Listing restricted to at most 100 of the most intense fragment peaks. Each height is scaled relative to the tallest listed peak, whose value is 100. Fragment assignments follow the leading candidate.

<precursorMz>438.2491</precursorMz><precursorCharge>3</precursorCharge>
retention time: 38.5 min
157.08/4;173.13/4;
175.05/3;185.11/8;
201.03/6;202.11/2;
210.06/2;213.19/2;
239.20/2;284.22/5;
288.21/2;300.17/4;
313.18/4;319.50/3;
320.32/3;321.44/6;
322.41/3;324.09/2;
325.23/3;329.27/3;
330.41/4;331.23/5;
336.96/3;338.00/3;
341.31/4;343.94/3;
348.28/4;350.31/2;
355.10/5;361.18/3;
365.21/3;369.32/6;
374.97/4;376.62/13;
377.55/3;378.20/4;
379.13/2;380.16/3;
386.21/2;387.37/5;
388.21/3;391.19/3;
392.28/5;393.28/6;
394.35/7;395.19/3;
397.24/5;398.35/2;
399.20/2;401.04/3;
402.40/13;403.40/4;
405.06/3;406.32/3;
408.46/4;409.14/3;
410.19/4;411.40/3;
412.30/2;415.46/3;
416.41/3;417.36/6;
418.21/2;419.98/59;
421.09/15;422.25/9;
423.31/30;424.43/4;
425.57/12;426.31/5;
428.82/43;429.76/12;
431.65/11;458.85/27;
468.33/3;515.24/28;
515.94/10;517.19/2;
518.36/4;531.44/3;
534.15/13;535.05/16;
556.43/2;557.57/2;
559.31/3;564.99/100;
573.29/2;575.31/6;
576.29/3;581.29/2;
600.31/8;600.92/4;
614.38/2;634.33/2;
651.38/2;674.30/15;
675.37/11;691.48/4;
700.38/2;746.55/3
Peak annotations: b2 at 185.11; b3 at 284.22; y2 at 331.23; b4 at 397.24; y8^2 at 423.31; y9^2 at 458.85; b5 at 468.33; y10^2 at 515.24; y4 at 559.31; y11^2 at 564.99; y12^2 at 600.31; y5 at 674.30
Peptide: LAVIAGGGDIDRR [secure, 99%]
Error: -0.3 ppm | Intensity explained: 33% | Bond coverage: 8 of 12 | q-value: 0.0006 | Taxon: Haloferax volcanii

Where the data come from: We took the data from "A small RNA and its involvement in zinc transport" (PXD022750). Biological source: Haloferax volcanii. Recorded for this sample: strain: H66; genotype: wild type; material: cells; extract: cytosolic fraction; medium: Hv-Ca medium with uracil; time: exponential phase (OD650 0.6-0.74). Cleaved with trypsin. Acquisition details: instrument LTQ Orbitrap Velos, fragmentation CID. Fragment masses are of low resolution, good to about 0.5 m/z.